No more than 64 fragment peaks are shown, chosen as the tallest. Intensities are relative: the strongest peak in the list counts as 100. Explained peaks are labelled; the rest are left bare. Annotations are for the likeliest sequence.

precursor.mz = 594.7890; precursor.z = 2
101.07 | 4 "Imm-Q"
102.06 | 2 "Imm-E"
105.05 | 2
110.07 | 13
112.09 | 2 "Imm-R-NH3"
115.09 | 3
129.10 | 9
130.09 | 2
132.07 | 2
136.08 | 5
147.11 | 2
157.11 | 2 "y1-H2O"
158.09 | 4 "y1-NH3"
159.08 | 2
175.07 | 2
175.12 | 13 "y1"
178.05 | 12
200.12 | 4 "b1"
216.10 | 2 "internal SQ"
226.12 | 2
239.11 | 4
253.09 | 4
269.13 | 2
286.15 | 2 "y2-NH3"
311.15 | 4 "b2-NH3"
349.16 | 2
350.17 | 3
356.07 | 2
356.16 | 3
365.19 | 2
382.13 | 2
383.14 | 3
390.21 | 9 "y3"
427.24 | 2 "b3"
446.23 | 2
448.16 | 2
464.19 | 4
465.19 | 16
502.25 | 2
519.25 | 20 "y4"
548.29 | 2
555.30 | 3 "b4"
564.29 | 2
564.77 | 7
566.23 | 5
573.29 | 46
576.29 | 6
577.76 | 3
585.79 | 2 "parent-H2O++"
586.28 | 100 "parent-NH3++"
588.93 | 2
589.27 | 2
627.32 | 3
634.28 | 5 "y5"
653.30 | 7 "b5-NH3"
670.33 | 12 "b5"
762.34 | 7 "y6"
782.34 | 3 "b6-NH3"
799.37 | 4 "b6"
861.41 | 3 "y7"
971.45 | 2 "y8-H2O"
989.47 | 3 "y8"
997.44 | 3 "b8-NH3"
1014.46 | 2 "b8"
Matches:
1. (carb)-RQVQDESQR (confidence 0.85)
2. another sequence or form (confidence 0.15)
Chemical formula: C45H77N19O19; Theoretical neutral mass: 1187.5643 Da; Cleavages seen: 7 of 8; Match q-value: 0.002; From protein: Plectin (PLEC, Q15149); Protein positions: 1638-1646; Species: Homo sapiens; Precursor neutral mass: 1187.563 Da; Order not shown by the fragments: S7-Q8

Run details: Taxonomy: Homo sapiens. Experimental condition: treatment: control IgG immunoprecipitation; extract: immunoprecipitate. Proteins were subjected to digestion with trypsin. Acquired on LTQ Orbitrap Elite with HCD.